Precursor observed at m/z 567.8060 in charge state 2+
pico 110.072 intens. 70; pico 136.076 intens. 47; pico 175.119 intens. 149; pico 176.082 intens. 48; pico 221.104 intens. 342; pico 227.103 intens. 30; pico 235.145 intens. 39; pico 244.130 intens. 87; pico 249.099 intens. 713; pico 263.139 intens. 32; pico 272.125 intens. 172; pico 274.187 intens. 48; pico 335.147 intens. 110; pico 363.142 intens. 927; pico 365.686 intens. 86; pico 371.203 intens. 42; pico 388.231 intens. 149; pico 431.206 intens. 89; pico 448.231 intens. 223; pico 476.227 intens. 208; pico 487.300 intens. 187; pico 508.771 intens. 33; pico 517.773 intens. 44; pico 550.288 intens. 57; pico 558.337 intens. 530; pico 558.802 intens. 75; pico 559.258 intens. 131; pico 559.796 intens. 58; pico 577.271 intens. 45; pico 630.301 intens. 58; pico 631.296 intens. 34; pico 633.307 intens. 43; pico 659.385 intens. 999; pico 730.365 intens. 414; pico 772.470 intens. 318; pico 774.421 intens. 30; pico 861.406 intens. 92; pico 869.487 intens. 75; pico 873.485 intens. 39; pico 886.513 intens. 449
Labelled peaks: Imm-H (110.072), y1 (175.119), a2 (221.104), b2 (249.099), y2 (274.187), a3 (335.147), b3 (363.142), y3-NH3 (371.203), y3 (388.231), a4 (448.231), b4 (476.227), y4 (487.300), y5 (558.337), parent-H2O(2+) (558.802), b5-H2O (559.258), b5 (577.271), b6-H2O (630.301), y6 (659.385), y7 (772.470), y8-NH3 (869.487), y8 (886.513)
Matches:
  [Gln->pyro-Glu]-QHNLTAVNVR | very high
Modified residues: cyclisation to pyroglutamate on the N-terminus; Calculated monoisotopic mass: 1133.5942 Da; Precursor mass error: +2.9 ppm; Intensity explained: 80%; Protein match: GON-4-like protein (GON4L, Q3T8J9); Protein positions: 283-292; Protein's organism: Homo sapiens

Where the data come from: The sample under study is from Homo sapiens. Protease for the digest: trypsin. Fragmentation | HCD.